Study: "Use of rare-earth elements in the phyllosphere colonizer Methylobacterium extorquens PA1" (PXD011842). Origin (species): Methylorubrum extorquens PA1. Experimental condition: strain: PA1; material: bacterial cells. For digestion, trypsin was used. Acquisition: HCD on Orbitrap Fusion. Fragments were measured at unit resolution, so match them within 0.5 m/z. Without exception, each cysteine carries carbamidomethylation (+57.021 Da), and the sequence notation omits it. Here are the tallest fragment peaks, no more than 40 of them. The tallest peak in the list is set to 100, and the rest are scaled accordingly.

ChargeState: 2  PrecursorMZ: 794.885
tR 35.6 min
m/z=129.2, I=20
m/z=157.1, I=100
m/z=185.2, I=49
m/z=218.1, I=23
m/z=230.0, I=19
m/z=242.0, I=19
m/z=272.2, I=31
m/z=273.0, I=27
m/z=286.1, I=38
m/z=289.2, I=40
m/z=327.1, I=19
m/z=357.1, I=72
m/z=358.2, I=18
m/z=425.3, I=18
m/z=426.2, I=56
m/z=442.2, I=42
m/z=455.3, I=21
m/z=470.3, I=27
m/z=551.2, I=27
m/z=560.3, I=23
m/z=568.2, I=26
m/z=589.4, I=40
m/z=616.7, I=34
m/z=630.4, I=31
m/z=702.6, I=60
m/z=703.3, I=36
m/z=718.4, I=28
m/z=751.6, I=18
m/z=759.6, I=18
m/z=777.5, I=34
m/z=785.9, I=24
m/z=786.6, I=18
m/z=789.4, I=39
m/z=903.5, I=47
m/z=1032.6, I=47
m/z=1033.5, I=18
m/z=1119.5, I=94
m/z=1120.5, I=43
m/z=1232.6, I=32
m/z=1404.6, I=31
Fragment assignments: y2 +AK = 218.1, y3 +A = 289.2, y4 +H = 426.2, y5 +Y = 589.4, y6 +E = 718.4, y7 +A = 789.4, y8 +N = 903.5, y9 +E = 1032.6, y10 +S = 1119.5, y10++ = 560.3, y11 +L = 1232.6, y11++ = 616.7, y13 +GD = 1404.6, y14++ +L = 759.6, b2 +AL = 185.2, b3 +G = 242.0, b4 +D = 357.1, b5 +L = 470.3, y1-H2O = 129.2, y3-NH3 = 272.2, a2 = 157.1, p-H2O++ = 785.9, b4 13C = 358.2, y9 13C = 1033.5, y10 13C = 1120.5
Rank 1: ALGDLSENAEYHAAK (0.99)
Modified residues: none
Formula: C68H105N19O25
Calculated monoisotopic mass: 1587.7529 Da
Explained intensity: 69%
Source protein: Transcription elongation factor GreA (greA, A0A1S1P4F8)
Location: 40-54
Species: Methylorubrum extorquens
Residues whose order the peaks leave open: A14-K15